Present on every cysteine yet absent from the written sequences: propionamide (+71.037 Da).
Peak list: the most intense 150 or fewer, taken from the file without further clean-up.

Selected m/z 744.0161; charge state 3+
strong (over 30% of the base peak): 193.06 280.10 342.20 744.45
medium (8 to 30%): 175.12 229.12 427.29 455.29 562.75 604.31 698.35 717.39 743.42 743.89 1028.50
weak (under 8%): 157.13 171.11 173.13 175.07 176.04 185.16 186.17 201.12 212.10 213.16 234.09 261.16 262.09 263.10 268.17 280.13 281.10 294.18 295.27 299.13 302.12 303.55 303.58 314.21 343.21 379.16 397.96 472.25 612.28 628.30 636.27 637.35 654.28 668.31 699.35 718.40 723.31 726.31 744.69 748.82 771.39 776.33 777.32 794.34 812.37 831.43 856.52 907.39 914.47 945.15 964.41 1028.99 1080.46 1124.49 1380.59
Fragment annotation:
m/z 193.06: y1
m/z 280.10: y2
m/z 379.16: y3
m/z 964.41: y9
m/z 229.12: b2
m/z 342.20: b3
m/z 455.29: b4
m/z 262.09: y2-H2O
m/z 201.12: a2
m/z 314.21: a3
m/z 427.29: a4
m/z 175.07: internal SS
m/z 212.10: internal PN
m/z 299.13: internal PNS
m/z 281.10: y2 13C
m/z 343.21: b3 13C
Match: LDIIPNSGGPGSSAGPNSTEVSC
Estimated probability: 90%
Runners-up: nothing close
Mods: only the fixed ones; Formula: C91H148N26O37S; Calculated monoisotopic mass: 2229.0219 Da; Mass error: +2.0 ppm; Share of listed intensity explained: 41%; Bond coverage: 7 of 22; From protein: Protein NDRG1 (NDRG1, Q3SYX0); Position in protein: 362-384; Protein's organism: Bos taurus; Precursor neutral mass: 2229.026 Da; Order not fixed by the main ion series: L1-D2, P5-A14, G15-E20

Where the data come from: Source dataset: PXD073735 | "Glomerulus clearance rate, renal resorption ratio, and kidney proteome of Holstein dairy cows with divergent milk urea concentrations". Sample origin: Bos taurus. Kidney cortex and medulla powder was lysed, separated by SDS-PAGE, and each lane cut into 10 slices for in-gel trypsin digestion. Peptides were run on EASY-nLC 1200 C18 nanoLC with a Q Exactive HF Orbitrap; slice data merged per animal. Sample details: strain: German Holstein; material: kidney cortex and medulla; medium: total mixed ration, 15% crude protein. Cleavage enzyme: trypsin. The spectra were recorded on Q Exactive HF.